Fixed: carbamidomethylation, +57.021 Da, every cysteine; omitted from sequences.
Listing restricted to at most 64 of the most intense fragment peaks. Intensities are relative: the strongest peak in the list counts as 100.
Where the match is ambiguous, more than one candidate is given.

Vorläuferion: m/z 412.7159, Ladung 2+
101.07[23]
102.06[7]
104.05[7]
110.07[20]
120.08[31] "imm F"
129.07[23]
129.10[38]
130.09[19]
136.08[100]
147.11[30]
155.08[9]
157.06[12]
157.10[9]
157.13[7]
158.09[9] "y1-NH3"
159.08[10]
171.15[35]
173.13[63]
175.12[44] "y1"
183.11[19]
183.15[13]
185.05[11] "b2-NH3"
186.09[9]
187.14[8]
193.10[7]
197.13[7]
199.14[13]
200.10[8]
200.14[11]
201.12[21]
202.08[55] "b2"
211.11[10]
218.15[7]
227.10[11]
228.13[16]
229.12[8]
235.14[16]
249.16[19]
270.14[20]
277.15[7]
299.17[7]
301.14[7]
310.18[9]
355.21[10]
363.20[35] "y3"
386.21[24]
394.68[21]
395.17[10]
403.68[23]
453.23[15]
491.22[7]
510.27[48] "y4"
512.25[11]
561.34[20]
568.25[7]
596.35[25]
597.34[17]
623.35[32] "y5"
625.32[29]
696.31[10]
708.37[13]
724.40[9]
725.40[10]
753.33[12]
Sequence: SNIFTSR, probability 80%; or SNLFTSR, probability 15%
I/L variants: identical fragment masses.
Observed mass: 823.417 Da

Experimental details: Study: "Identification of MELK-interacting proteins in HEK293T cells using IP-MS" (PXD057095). Sample origin: Homo sapiens. Sample details: strain: HEK293T; material: cell lysate; extract: anti-FLAG immunoprecipitate, 3×FLAG peptide eluate; time: 48 h after transfection. Protein cleavage by trypsin. Acquisition: HCD on Q Exactive HF.